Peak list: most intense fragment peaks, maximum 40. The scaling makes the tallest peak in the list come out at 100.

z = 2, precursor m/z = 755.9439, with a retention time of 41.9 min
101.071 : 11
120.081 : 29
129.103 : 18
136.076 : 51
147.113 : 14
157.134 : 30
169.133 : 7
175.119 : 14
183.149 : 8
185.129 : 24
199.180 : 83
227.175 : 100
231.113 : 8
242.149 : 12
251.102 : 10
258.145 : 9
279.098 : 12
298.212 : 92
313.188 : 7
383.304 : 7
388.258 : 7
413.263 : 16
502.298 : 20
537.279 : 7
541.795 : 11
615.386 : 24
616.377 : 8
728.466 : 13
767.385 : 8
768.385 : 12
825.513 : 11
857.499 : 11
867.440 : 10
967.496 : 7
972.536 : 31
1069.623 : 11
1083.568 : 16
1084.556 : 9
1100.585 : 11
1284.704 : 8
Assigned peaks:
101.071 imm Q
129.103 y1-H2O
147.113 y1
157.134 internal-IA-CO
185.129 internal-IA
199.180 a2
227.175 b2
242.149 internal-IQ
258.145 y2-NH3
298.212 b3
313.188 internal-AIQ
388.258 y3
502.298 y4
541.795 y9-H2O 2+
615.386 y5
728.466 y6
972.536 y8
1083.568 y9-NH3
1100.585 y9
1284.704 y11
Likeliest peptide: IIAIQN[+0.9840]EILNLQK (almost certain)
Elemental formula: C68H119N17O21; Calculated monoisotopic mass: 1509.8766 Da; Precursor mass error: -2.2 ppm; Intensity explained: 68%; Bond coverage: 9 of 12; Organism: Salmo salar; Observed mass: 1509.873 Da

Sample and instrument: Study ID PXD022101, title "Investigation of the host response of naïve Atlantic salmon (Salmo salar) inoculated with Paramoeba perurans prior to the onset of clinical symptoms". Sampled organism(s): Salmo salar. Digestion enzyme: trypsin. Note that the data were acquired on Q Exactive with HCD fragmentation.